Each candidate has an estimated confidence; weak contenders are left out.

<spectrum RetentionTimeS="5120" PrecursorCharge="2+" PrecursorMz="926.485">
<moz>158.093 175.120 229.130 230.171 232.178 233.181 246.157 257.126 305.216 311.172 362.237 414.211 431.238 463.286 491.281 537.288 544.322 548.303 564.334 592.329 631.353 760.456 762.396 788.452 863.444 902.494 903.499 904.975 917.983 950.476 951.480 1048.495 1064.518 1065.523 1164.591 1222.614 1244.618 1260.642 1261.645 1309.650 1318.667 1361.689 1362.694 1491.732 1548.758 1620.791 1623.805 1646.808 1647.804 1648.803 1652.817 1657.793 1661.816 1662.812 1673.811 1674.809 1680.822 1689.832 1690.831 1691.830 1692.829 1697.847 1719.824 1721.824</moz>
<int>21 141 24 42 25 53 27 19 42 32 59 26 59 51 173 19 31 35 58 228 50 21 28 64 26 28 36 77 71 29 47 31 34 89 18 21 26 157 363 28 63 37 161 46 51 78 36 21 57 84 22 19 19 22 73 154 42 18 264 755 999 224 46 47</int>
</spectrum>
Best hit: (tmtpro)-GETPVNSTMSIGQAR
Confidence: 0.99
Theoretical neutral mass: 1850.9481 Da | Matched intensity: 25% | Bond coverage: 12 of 14 | Protein: Guanine nucleotide-binding protein G(I)/G(S)/G(O) subunit gamma-3 (Gng3, P63216) | Order not fixed by the main ion series: P4-V5, G12-Q13
Fragment assignments:
m/z 158.09: y1-NH3
m/z 175.12: y1
m/z 229.13: y2-NH3
m/z 246.16: y2
m/z 257.13: internal-GQA
m/z 305.22: intact tag
m/z 311.17: internal-PVN
m/z 362.24: b1
m/z 414.21: y4-NH3
m/z 431.24: y4
m/z 463.29: a2
m/z 491.28: b2
m/z 544.32: y5
m/z 564.33: a3
m/z 592.33: b3
m/z 631.35: y6
m/z 760.46: a5
m/z 762.40: y7
m/z 788.45: b5
m/z 863.44: y8
m/z 902.49: b6
m/z 950.48: y9
m/z 1064.52: y10
m/z 1260.64: y12
m/z 1361.69: y13

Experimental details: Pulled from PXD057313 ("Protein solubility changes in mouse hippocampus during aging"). Species: Mus musculus. Experimental condition: run type: fraction series; material: hippocampus; fraction: 34. The sample was digested using trypsin. Which instrument and fragmentation? Orbitrap Exploris 480 and HCD.